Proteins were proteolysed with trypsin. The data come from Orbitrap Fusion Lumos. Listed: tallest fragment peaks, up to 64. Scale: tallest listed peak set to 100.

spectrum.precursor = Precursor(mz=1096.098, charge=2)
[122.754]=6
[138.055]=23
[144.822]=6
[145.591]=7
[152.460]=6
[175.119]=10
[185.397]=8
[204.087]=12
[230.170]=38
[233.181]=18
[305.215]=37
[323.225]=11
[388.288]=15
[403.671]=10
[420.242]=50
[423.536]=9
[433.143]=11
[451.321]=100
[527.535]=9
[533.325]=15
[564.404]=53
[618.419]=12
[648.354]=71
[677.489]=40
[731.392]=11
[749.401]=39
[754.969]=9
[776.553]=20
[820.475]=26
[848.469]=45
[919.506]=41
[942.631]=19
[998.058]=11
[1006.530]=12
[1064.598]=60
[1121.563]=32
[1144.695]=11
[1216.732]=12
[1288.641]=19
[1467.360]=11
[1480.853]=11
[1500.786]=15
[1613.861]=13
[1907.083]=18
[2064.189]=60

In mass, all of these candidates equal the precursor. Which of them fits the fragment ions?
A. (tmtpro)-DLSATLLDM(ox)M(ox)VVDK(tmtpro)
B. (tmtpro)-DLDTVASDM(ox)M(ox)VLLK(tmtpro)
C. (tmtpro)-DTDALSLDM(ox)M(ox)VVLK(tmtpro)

Select B ((tmtpro)-DLDTVASDM(ox)M(ox)VLLK(tmtpro)).

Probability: 0.99
Ions assigned:
305.22 → intact tag
420.24 → b1
451.32 → y1
533.33 → b2
564.40 → y2
648.35 → b3
677.49 → y3
731.39 → b4-H2O
749.40 → b4
776.55 → y4
820.48 → a5
848.47 → b5
919.51 → b6
1006.53 → b7
1121.56 → b8